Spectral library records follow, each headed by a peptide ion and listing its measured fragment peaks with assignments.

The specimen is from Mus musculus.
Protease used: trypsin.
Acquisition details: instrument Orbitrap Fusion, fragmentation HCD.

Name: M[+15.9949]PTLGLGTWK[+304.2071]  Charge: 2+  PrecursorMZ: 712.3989
(110.07, 7)
(120.08, 7)
(136.08, 10)
(143.08, 4)
(143.12, 4)
(153.10, 6)
(159.08, 4)
(159.09, 10) (immonium W)
(169.13, 6)
(171.11, 10)
(173.50, 57)
(173.51, 5)
(175.12, 5)
(181.10, 37) (b2-CH4SO)
(183.11, 4)
(185.13, 10)
(187.14, 4)
(197.13, 6)
(199.11, 6)
(220.11, 7)
(230.17, 17)
(233.18, 6)
(242.15, 5)
(245.10, 37) (b2)
(246.12, 4)
(253.58, 4)
(254.15, 8) (TLG-H2O internal)
(256.17, 5)
(258.11, 8)
(263.34, 4)
(264.14, 5)
(272.16, 7) (TLG internal)
(282.15, 19) (b3-CH4SO)
(284.11, 7)
(284.20, 5) (LGL internal)
(294.18, 4) (PTL-H2O internal)
(305.22, 17) (tag ion)
(310.12, 6)
(310.69, 4)
(312.19, 4) (PTL internal)
(322.18, 9)
(328.13, 26) (b3-H2O)
(329.15, 7)
(343.20, 6)
(346.14, 11) (b3)
(350.17, 7)
(350.21, 4)
(351.20, 4)
(353.18, 5)
(361.46, 4)
(367.23, 5)
(371.19, 7)
(379.23, 5)
(388.29, 9)
(389.56, 5)
(395.23, 6) (b4-CH4SO)
(407.19, 14)
(414.24, 7)
(418.30, 4)
(423.21, 6)
(441.22, 9) (b4-H2O)
(442.23, 10)
(447.29, 5)
(450.32, 4)
(451.32, 100) (y1)
(452.25, 13) (b5-CH4SO)
(454.30, 4)
(464.29, 4)
(474.29, 5) (y6-H2O(2+))
(476.69, 4)
(476.74, 5)
(484.28, 4)
(516.25, 9) (b5)
(537.34, 7)
(552.37, 31)
(562.36, 5)
(575.35, 12)
(598.50, 4)
(623.41, 22)
(637.40, 47) (y2)
(639.41, 6)
(671.39, 4)
(674.42, 5)
(680.40, 16) (parent-CH4SO(2+))
(703.40, 4) (parent-H2O(2+))
(738.45, 20) (y3)
(752.47, 4)
(757.45, 6)
(770.48, 43)
(775.47, 7)
(777.46, 14) (y4-H2O)
(795.47, 68) (y4)
(869.54, 20)
(908.55, 17) (y5)
(947.57, 9) (y6-H2O)
(965.58, 53) (y6)
(1023.23, 5)
(1060.65, 4) (y7-H2O)
(1078.66, 15) (y7)
(1262.64, 6)
Probability correct: 0.85
Other possibilities: MP[+15.9949]TLGLGTWK[+304.2071], probability 0.10

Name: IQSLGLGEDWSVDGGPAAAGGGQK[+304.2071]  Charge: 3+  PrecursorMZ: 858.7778
(101.07, 4) (immonium Q)
(105.73, 3)
(106.56, 2)
(113.06, 3)
(115.05, 4) (GG internal)
(115.09, 3)
(119.20, 3)
(120.08, 4)
(141.10, 10) (PA-CO internal)
(143.19, 4)
(155.08, 6) (GP internal)
(158.62, 3)
(159.09, 8) (immonium W)
(169.10, 17) (PA internal)
(173.49, 15)
(173.50, 34)
(186.09, 12) (GQ internal)
(186.12, 5)
(187.11, 6) (SV internal)
(212.10, 7) (GGP internal)
(221.82, 4)
(225.12, 7) (b2-NH3)
(226.12, 7) (GPA internal)
(230.17, 10)
(233.18, 7)
(240.13, 20) (PAA internal)
(242.15, 24) (b2)
(253.98, 4)
(258.15, 6) (SLG internal)
(281.68, 7) (y2-NH3(2+))
(288.45, 4)
(301.68, 6)
(305.22, 12) (tag ion)
(308.97, 5)
(310.19, 7) (y3-NH3(2+))
(310.21, 6)
(311.17, 16) (b3-H2O)
(329.18, 13) (b3)
(348.68, 5)
(354.18, 5)
(368.19, 5) (PAAAG internal)
(369.18, 7)
(371.23, 9) (SLGL internal)
(375.73, 9) (y5(2+))
(380.16, 5)
(386.20, 6) (QSLG internal)
(388.29, 6)
(398.17, 7)
(411.25, 8) (y6(2+))
(413.88, 4)
(418.30, 15)
(424.26, 7) (b4-H2O)
(446.76, 5) (y7(2+))
(451.32, 80) (y1)
(477.20, 5)
(506.52, 5)
(530.81, 9) (y9(2+))
(579.38, 8) (y2)
(612.38, 5) (b6)
(636.40, 28) (y3)
(661.46, 17)
(669.40, 6) (b7)
(674.42, 5)
(693.42, 35) (y4)
(727.18, 5)
(745.45, 6)
(746.42, 9)
(747.38, 5)
(747.46, 5)
(750.45, 100) (y5)
(788.26, 5)
(795.54, 5)
(806.39, 6)
(819.81, 5)
(821.48, 56) (y6)
(840.38, 5)
(892.52, 16) (y7)
(1060.61, 9) (y9)
(1078.60, 5)
(1081.54, 8) (b10-H2O)
(1289.67, 7) (y12)
(1759.09, 5)
(1998.70, 6)
Probability correct: 0.99

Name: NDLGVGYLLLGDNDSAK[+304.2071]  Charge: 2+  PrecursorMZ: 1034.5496
(102.54, 5)
(106.40, 6)
(109.59, 5)
(115.70, 6)
(120.08, 10)
(122.34, 8)
(137.67, 7)
(138.06, 8)
(139.91, 6)
(149.51, 13)
(149.52, 8)
(149.53, 12)
(149.54, 18)
(149.55, 36)
(149.56, 73)
(149.57, 52)
(149.58, 33)
(149.59, 20)
(149.60, 14)
(149.61, 9)
(149.62, 10)
(149.63, 8)
(149.64, 9)
(152.02, 10)
(154.96, 8)
(155.81, 10)
(168.07, 9)
(172.07, 8)
(173.50, 29)
(185.32, 9)
(187.07, 25)
(196.06, 8)
(230.08, 15) (b2)
(230.17, 13)
(258.11, 46)
(305.22, 12) (tag ion)
(343.16, 18) (b3)
(351.22, 9)
(385.14, 49)
(388.29, 11)
(400.18, 11) (b4)
(410.17, 15)
(428.54, 10)
(438.16, 16)
(451.32, 98) (y1)
(456.17, 100)
(499.25, 14) (b5)
(511.89, 10)
(520.93, 9)
(520.99, 10)
(522.36, 11) (y2)
(531.90, 9)
(550.39, 25)
(575.25, 21)
(603.24, 49)
(609.39, 15) (y3)
(612.80, 9)
(675.40, 14)
(702.31, 16) (b7-NH3)
(780.45, 11)
(957.36, 10)
(996.33, 14)
(996.52, 37)
(1010.51, 28) (y7)
(1123.60, 13) (y8)
(1211.63, 13)
(1238.64, 16)
(1583.04, 15)
(1705.34, 10)
(1710.68, 12)
Probability correct: 0.99

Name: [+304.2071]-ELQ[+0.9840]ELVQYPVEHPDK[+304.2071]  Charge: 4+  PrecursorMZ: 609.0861
(101.07, 5) (immonium Q)
(102.06, 12) (immonium E)
(104.05, 3)
(107.86, 2)
(110.07, 9) (immonium H)
(120.08, 5)
(122.40, 2)
(123.46, 2)
(124.21, 2)
(136.08, 9) (immonium Y)
(138.80, 3)
(144.11, 3)
(149.46, 3)
(149.51, 3)
(149.52, 3)
(149.53, 4)
(149.54, 6)
(149.55, 11)
(149.56, 22)
(149.57, 21)
(149.58, 11)
(149.59, 7)
(149.60, 6)
(149.61, 4)
(149.62, 3)
(149.65, 2)
(153.72, 2)
(169.13, 6) (PV-CO internal)
(173.50, 5)
(173.50, 6)
(185.17, 4)
(197.13, 10) (PV internal)
(211.11, 4)
(228.13, 7) (VQ internal)
(230.17, 4)
(241.08, 4)
(246.12, 4)
(247.11, 4)
(261.09, 3)
(261.12, 4) (YP internal)
(264.13, 5)
(266.05, 3)
(267.11, 11) (EH internal)
(305.21, 9) (tag ion)
(326.17, 10) (PVE internal)
(332.20, 5) (y3(2+))
(380.60, 3)
(388.29, 5)
(391.25, 3)
(394.17, 5)
(395.11, 3)
(400.73, 14) (y4(2+))
(431.26, 3)
(434.26, 18) (b1)
(435.24, 5)
(450.32, 4)
(451.32, 50) (y1)
(459.76, 5)
(461.31, 4)
(463.23, 9) (PVEH internal)
(465.25, 4) (y5(2+))
(499.11, 3)
(538.35, 6)
(547.34, 21) (b2)
(563.32, 35) (y7(2+))
(564.41, 21)
(566.35, 9) (y2)
(580.36, 4)
(605.36, 4)
(626.29, 4)
(626.40, 3)
(632.40, 16)
(635.41, 7)
(644.85, 19) (y8(2+))
(661.46, 5)
(662.40, 8)
(663.40, 71) (y3)
(676.39, 35) (b3)
(679.43, 5)
(699.87, 11) (y9-H2O(2+))
(700.36, 16) (y9-NH3(2+))
(708.88, 6) (y9(2+))
(747.46, 4)
(749.42, 5)
(758.42, 4)
(763.44, 7)
(777.43, 14) (a4)
(800.46, 4) (y4)
(804.43, 8)
(805.43, 100) (b4)
(877.96, 7)
(890.51, 5) (a5)
(895.50, 9)
(917.51, 6)
(918.51, 39) (b5)
(929.51, 4) (y5)
(1017.58, 10) (b6)
(1125.62, 7) (y7)
(1158.57, 4)
(1396.74, 4)
Probability correct: 0.99

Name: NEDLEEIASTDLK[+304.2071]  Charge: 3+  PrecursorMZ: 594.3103
(103.63, 4)
(107.69, 4)
(110.07, 8)
(114.08, 3)
(120.08, 11)
(136.08, 42)
(143.12, 7)
(149.61, 5)
(173.50, 51)
(173.51, 19)
(175.12, 15)
(198.09, 8)
(216.10, 9) (a2)
(229.12, 8)
(230.17, 10)
(233.18, 8)
(244.09, 6) (b2)
(251.10, 7)
(274.69, 9)
(305.22, 10) (tag ion)
(318.54, 6)
(331.14, 10)
(331.18, 7)
(353.22, 8)
(359.12, 11) (b3)
(360.19, 6)
(373.24, 9)
(376.25, 15)
(392.24, 9)
(404.29, 10)
(416.76, 8)
(451.32, 100) (y1)
(472.20, 7) (b4)
(476.83, 8)
(476.88, 10)
(502.80, 9)
(517.37, 16)
(520.31, 48)
(523.32, 18)
(532.29, 15)
(537.31, 8)
(548.38, 54)
(564.41, 33) (y2)
(616.44, 26)
(631.35, 27)
(633.39, 79)
(636.41, 15)
(659.44, 7)
(679.43, 14) (y3)
(705.43, 12)
(706.43, 12)
(723.44, 14)
(730.29, 11) (b6)
(744.44, 11)
(745.48, 15)
(746.48, 27)
(801.46, 27)
(802.46, 39)
(814.50, 7)
(817.52, 15)
(867.51, 7) (y5)
(961.49, 11)
(962.49, 27)
(1032.53, 11)
(1033.53, 17)
(1345.64, 7)
(1748.06, 7)
Probability correct: 0.99

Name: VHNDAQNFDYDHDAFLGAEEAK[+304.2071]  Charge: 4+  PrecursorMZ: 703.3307
(101.07, 6) (immonium Q)
(102.06, 26) (immonium E)
(110.07, 3) (b2-H2O(2+))
(110.07, 50) (immonium H)
(120.08, 19) (immonium F)
(136.08, 6) (immonium Y)
(138.28, 2)
(148.16, 3)
(154.05, 3)
(155.08, 7)
(159.49, 3)
(164.12, 4)
(166.06, 13)
(166.10, 3)
(170.90, 2)
(171.11, 3) (LG internal)
(173.09, 4) (AE-CO internal)
(173.50, 36)
(173.51, 9)
(183.02, 2)
(183.08, 5) (AE-H2O internal)
(195.08, 3)
(195.09, 4)
(200.74, 3)
(201.09, 6) (AE internal)
(209.14, 12) (a2)
(220.11, 10)
(226.16, 7) (y1(2+))
(227.18, 3)
(230.17, 6)
(231.10, 5) (EE-CO internal)
(237.13, 40) (b2)
(239.11, 11)
(240.96, 3)
(241.08, 9) (EE-H2O internal)
(253.09, 4) (DH internal)
(256.87, 3)
(258.11, 6) (GAE internal)
(259.09, 10) (EE internal)
(261.68, 6) (y2(2+))
(292.45, 3)
(305.22, 11) (tag ion)
(323.23, 21)
(351.18, 6) (b3)
(354.92, 3)
(359.20, 11)
(365.63, 3)
(372.74, 6)
(388.29, 5)
(438.17, 4) (HNDA internal)
(450.32, 8)
(451.32, 100) (y1)
(466.21, 7) (b4)
(476.40, 5)
(476.44, 4)
(476.48, 5)
(476.52, 4)
(508.34, 24)
(520.31, 8)
(521.35, 4)
(522.36, 55) (y2)
(558.24, 4)
(574.32, 13)
(594.85, 4)
(607.41, 13)
(619.38, 8)
(633.39, 7) (y3-H2O)
(651.40, 24) (y3)
(665.30, 6) (b6)
(678.86, 4)
(728.79, 4) (b12(2+))
(736.78, 6)
(763.64, 3)
(772.30, 7)
(777.80, 8) (b13-NH3(2+))
(779.34, 4) (b7)
(780.44, 5) (y4)
(786.31, 30) (b13(2+))
(805.44, 4)
(808.33, 3)
(813.32, 8) (b14-NH3(2+))
(821.83, 41) (b14(2+))
(825.44, 4)
(849.89, 4)
(872.85, 6)
(881.37, 18)
(887.36, 7)
(895.36, 32) (b15(2+))
(942.89, 4)
(972.41, 4)
(974.00, 4)
(977.54, 4)
(980.41, 11) (b17(2+))
(1016.43, 6)
(1041.44, 6) (b9)
(1319.53, 5) (b11)
(1335.49, 9)
(1406.51, 6)
(1554.58, 4) (b13-NH3)
(1849.33, 6)
Probability correct: 0.99